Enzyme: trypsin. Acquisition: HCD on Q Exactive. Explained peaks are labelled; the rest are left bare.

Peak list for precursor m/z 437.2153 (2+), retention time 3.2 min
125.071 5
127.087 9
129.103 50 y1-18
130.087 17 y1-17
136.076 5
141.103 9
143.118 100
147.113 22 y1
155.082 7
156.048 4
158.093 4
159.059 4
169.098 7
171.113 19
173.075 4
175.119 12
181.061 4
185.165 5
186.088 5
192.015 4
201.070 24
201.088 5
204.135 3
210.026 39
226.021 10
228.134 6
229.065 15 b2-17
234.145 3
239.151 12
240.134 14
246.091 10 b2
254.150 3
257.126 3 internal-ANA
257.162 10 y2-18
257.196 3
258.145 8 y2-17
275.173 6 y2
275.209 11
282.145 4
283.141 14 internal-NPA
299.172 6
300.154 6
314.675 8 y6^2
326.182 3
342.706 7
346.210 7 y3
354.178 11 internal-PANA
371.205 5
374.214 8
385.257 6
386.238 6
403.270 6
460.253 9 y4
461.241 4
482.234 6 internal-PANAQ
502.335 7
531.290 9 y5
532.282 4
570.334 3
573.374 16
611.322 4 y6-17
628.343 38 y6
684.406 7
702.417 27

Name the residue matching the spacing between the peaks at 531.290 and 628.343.
gap=97.053; residue=proline (P); residue mass=97.053

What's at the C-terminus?
K, lysine.

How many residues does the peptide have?
8 residues.

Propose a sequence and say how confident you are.
1. MNPANAQK: 0.99

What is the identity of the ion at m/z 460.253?
The peak at m/z 460.253 comes from y4, that is, the last 4 residues (NAQK), charge 1+.

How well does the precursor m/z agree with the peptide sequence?
Calculated m/z 437.2160 implies an error of -1.6 ppm.

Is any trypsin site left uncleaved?
No missed cleavages.

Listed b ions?
b2.